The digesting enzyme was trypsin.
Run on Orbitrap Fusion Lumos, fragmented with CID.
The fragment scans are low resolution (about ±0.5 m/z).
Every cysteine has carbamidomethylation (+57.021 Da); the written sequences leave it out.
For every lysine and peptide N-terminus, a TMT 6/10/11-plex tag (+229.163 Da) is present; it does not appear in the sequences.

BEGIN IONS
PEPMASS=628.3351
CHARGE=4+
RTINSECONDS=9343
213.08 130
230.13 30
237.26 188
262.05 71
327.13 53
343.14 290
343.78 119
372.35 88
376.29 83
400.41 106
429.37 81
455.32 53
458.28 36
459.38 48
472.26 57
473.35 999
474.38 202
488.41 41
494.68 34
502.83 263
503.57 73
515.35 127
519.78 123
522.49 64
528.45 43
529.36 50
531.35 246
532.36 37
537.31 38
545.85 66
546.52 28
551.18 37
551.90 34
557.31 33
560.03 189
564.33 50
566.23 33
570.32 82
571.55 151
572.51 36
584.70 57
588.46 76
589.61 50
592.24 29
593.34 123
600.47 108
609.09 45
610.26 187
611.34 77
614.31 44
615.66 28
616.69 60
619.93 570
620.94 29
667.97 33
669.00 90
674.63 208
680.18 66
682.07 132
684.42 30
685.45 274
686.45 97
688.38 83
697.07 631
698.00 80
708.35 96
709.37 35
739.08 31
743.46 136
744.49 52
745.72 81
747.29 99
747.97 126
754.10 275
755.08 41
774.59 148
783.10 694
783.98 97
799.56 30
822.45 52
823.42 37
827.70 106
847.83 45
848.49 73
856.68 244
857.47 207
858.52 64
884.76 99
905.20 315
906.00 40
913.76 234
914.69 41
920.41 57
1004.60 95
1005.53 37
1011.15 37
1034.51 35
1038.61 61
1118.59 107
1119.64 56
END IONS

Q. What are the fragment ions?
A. y2(2+) 237.26; y1 376.29; y5(2+) 400.41; y2-H2O 455.32; y2 473.35; y2 M+1 474.38; b3 531.35; b3 M+1 532.36; y3-H2O 570.32; y3 588.46; b10(2+) 682.07; y4 685.45; y4 M+1 686.45; y10(2+) 697.07; b5 743.46; b5 M+1 744.49; b11(2+) 747.29; y11(2+) 754.10; b12(2+) 783.10; y5 799.56; y12(2+) 827.70; b13(2+) 856.68; y13(2+) 884.76; b14(2+) 913.76; b7 1004.60; b7 M+1 1005.53; b8 1118.59; b8 M+1 1119.64

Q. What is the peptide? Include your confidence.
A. DSVVLNFNPFMAFNPDPK
Confidence: 99%

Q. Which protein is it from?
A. Carnitine O-palmitoyltransferase 2, mitochondrial (CPT2, P23786), residues 125 to 142.

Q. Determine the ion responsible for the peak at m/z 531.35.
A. Ion: b3. m/z: 531.35. Corresponds to the first 3 residues (DSV), charge 1+.